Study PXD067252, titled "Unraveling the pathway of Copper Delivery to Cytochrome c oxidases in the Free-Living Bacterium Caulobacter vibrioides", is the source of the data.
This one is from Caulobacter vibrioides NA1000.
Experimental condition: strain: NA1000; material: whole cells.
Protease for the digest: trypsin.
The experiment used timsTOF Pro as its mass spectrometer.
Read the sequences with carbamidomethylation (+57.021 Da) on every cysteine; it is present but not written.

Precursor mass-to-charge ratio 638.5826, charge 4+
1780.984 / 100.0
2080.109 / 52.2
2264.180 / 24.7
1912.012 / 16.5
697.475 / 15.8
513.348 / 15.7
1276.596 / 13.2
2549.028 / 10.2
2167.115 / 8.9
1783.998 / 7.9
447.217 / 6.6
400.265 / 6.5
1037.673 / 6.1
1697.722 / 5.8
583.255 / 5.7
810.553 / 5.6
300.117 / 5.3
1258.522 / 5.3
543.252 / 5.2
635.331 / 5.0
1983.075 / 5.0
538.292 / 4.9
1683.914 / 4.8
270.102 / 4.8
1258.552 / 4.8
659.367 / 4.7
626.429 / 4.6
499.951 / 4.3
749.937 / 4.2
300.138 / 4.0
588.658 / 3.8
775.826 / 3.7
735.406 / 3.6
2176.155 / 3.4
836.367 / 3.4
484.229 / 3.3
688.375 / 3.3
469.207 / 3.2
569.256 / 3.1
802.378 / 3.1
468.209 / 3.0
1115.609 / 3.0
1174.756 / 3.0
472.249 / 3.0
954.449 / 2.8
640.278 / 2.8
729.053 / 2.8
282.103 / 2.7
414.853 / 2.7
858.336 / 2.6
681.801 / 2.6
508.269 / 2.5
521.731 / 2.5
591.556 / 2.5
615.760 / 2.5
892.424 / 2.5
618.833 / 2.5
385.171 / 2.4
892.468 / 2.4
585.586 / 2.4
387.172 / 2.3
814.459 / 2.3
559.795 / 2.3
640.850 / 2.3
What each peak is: 300.117 [int(DPS)] | 300.138 [int(PAM)] | 385.171 [b4] | 400.265 [y3] | 499.951 [y13^3] | 513.348 [y4] | 569.256 [b6] | 583.255 [int(PAMPGE)] | 626.429 [y5] | 697.475 [y6] | 810.553 [y7] | 954.449 [b19-H2O^2] | 1037.673 [y9] | 1174.756 [y10] | 1683.914 [y15] | 1780.984 [y16] | 1912.012 [y17] | 1983.075 [y18] | 2080.109 [y19] | 2167.115 [y20] | 2264.180 [y21]
Plausible peptides: {"ATDPSPAMPGEGEHHNLLALIKPR": "99%"}
Modified residues: none
Elemental formula: C111H179N33O34S
Precursor error: +0.0 ppm
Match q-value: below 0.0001
Protein match: Small-conductance mechanosensitive channel (mcsS, A0A0H3CDV2)
Residues: 290-313
Residues whose order the peaks leave open: A1-D3, G10-E11, G12-H14, N16-L17, K22-R24